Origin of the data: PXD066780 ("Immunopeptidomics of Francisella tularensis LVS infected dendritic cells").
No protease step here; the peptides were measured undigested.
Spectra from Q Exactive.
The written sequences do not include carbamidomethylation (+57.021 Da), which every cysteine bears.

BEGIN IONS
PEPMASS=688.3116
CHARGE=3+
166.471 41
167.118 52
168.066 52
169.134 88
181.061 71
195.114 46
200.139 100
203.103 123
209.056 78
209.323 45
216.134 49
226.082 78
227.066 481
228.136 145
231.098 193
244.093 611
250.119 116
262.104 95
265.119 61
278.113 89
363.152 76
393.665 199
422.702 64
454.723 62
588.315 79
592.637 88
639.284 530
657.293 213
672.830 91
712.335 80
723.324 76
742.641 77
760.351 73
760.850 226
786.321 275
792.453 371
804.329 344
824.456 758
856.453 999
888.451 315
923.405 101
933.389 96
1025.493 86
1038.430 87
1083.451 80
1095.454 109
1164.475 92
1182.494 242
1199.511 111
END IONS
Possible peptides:
* EAARDNM[Oxidation]FSGSKINYTEN	99%
Mods: oxidation on M7 | Formula: C85H131N25O33S | Error: +3.3 ppm | Bond coverage: 9 of 17 | Protein's organism: Mus musculus | Neutral mass: 2061.913 Da
Marked peaks: [(200.139, "internal IN-CO"), (203.103, "internal TE-CO"), (216.134, "internal SK"), (228.136, "internal IN"), (231.098, "internal TE"), (244.093, "y2-H2O"), (250.119, "internal NY-CO"), (262.104, "y2"), (265.119, "internal YT"), (278.113, "internal NY"), (363.152, "y3"), (393.665, "b7-H2O(2+)"), (639.284, "b6-H2O"), (657.293, "b6"), (712.335, "b13(2+)"), (760.351, "b14-H2O(2+)"), (760.850, "y13(2+)"), (786.321, "b7-H2O"), (804.329, "b7"), (923.405, "y16-NH3(2+)"), (933.389, "b8-H2O"), (1025.493, "y9"), (1038.430, "b9"), (1095.454, "b10"), (1164.475, "b11-H2O"), (1182.494, "b11")]